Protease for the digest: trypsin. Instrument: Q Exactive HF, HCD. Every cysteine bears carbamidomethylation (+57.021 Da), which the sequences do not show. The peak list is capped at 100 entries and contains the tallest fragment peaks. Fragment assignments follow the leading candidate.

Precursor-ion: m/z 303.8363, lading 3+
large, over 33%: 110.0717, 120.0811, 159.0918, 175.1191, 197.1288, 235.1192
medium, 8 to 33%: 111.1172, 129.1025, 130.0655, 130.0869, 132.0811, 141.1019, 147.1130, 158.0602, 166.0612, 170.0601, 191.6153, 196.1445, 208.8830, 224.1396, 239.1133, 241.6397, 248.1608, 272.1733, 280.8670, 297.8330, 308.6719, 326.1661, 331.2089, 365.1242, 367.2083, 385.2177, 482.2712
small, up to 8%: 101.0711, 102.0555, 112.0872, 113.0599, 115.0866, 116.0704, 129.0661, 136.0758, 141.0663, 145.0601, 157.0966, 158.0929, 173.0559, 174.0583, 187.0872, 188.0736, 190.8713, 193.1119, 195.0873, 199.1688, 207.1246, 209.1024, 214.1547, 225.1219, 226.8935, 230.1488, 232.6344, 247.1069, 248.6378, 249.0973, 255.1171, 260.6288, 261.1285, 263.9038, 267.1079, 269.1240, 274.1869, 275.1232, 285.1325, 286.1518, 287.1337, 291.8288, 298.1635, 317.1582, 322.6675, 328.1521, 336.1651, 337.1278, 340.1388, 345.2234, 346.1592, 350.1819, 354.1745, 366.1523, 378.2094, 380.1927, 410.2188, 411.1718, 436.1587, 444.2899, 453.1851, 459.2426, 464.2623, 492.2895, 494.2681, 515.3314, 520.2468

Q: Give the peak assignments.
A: 101.0711 a1+; 110.0717 immonium H; 116.0704 y2-NH3++; 129.1025 y1-H2O+; 130.0869 y1-NH3+; 147.1130 y1+; 159.0918 immonium W; 193.1119 y3++; 214.1547 a2+; 224.1396 b2-H2O+; 225.1219 b2-NH3+; 230.1488 y2-H2O+; 232.6344 y4-H2O++; 241.6397 y4++; 248.1608 y2+; 297.8330 p-H2O+++; 298.1635 p-NH3+++; 322.6675 b5-H2O++; 326.1661 y5-NH3++; 336.1651 int(PHT); 367.2083 y3-H2O+; 385.2177 y3+; 410.2188 b3-H2O+; 464.2623 y4-H2O+; 482.2712 y4+

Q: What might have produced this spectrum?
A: QLWPHTK
Probability correct: 95%
Other possibilities: n/a